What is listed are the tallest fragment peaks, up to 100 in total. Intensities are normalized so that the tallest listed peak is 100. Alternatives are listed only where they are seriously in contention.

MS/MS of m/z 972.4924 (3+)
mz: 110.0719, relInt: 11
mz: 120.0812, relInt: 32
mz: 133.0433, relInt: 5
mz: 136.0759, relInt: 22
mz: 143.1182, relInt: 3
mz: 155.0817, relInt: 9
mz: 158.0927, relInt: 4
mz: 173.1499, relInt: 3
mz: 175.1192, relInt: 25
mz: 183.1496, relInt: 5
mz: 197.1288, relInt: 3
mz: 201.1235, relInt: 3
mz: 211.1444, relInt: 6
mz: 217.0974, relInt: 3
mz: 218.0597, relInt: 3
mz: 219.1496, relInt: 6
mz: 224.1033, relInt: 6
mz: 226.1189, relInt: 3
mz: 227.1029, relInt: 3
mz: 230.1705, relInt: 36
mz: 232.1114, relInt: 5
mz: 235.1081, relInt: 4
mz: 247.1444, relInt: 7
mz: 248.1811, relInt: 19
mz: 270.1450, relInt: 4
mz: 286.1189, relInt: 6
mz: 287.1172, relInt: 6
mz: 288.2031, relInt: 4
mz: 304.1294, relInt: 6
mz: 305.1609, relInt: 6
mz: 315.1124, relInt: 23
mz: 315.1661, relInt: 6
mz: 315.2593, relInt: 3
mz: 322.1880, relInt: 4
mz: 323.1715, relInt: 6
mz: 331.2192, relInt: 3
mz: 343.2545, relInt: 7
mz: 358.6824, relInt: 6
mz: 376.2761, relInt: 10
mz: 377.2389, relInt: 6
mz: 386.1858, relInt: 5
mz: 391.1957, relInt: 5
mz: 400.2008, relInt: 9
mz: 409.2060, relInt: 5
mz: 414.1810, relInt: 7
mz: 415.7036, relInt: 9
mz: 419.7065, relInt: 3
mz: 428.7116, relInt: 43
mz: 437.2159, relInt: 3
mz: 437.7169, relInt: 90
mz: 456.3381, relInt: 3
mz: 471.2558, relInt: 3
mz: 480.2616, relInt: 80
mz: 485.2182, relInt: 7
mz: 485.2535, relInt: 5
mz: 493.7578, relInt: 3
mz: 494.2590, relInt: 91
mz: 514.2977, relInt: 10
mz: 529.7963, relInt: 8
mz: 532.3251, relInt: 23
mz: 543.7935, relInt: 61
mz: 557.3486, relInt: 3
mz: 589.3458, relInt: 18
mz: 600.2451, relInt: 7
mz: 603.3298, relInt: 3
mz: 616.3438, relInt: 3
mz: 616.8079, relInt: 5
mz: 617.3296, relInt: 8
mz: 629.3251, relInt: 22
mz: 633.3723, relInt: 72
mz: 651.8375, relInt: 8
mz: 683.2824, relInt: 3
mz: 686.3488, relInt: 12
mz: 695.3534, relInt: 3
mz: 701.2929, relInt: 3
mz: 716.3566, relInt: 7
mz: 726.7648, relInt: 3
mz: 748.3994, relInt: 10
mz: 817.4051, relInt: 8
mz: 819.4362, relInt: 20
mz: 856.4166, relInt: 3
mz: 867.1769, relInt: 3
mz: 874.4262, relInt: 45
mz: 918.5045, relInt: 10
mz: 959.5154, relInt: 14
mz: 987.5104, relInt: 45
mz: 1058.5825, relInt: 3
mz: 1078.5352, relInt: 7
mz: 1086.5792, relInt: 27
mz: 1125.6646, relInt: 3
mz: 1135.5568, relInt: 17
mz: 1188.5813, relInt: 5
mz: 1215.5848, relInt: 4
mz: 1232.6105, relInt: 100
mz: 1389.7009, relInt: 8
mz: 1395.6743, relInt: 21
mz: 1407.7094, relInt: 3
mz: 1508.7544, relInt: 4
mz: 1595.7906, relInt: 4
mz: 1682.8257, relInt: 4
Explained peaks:
mz,ion
175.12,y1
322.19,y2
532.33,y4
633.37,y5
748.40,y6
819.44,y7
918.50,y8
1078.54,y9
1135.56,y10
1232.61,y11
616.81,y11++
1395.67,y12
1508.75,y13
1595.79,y14
1682.83,y15
377.24,b1
514.30,b2
629.33,b3
315.17,b3++
716.36,b4
358.68,b4++
817.41,b5
409.21,b5++
874.43,b6
437.72,b6++
987.51,b7
494.26,b7++
1086.58,b8
543.79,b8++
617.33,b9++
1407.71,b11
158.09,y1-NH3
305.16,y2-NH3
616.34,y5-NH3
1215.58,y11-NH3
400.20,b5-H2O++
856.42,b6-H2O
428.71,b6-H2O++
485.25,b7-H2O++
651.84,b10-H2O++
1389.70,b11-H2O
695.35,b11-H2O++
959.52,a7
1058.58,a8
155.08,internal PG
183.15,internal PL-CO
201.12,internal SL
211.14,internal PL
217.10,internal FS-H2O
218.06,internal GC[Carbamidomethyl]
219.15,internal VF-CO
235.11,internal FS
247.14,internal VF
315.11,internal PGC[Carbamidomethyl]
414.18,internal PGC[Carbamidomethyl]V
485.22,internal PGC[Carbamidomethyl]VA
600.25,internal PGC[Carbamidomethyl]VAD
110.07,immonium H
120.08,immonium F
133.04,immonium C(cam)
136.08,immonium Y
230.17,intact tag
Proposed sequence: [TMT6plex]-FHDSTGIVFSSLYPGC[Carbamidomethyl]VADTPLFR (0.99)
PTMs: a TMT 6/10/11-plex tag on the N-terminus and carbamidomethylation on C16 | Formula: C131[13C]4H200N31[15N]O38S | Explained intensity: 79% | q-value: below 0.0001

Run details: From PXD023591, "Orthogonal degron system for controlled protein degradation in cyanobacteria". Species of origin: Synechococcus elongatus PCC 7942 = FACHB-805. Experimental condition: strain: PCC 7942; method: TMT labelling, nanoLC-MS/MS Q Exactive HF-X, HCD DDA; mixed conditions: uninduced, 2 h induced, 4 h induced degron system (3 replicates each). Proteins were cut into peptides with trypsin.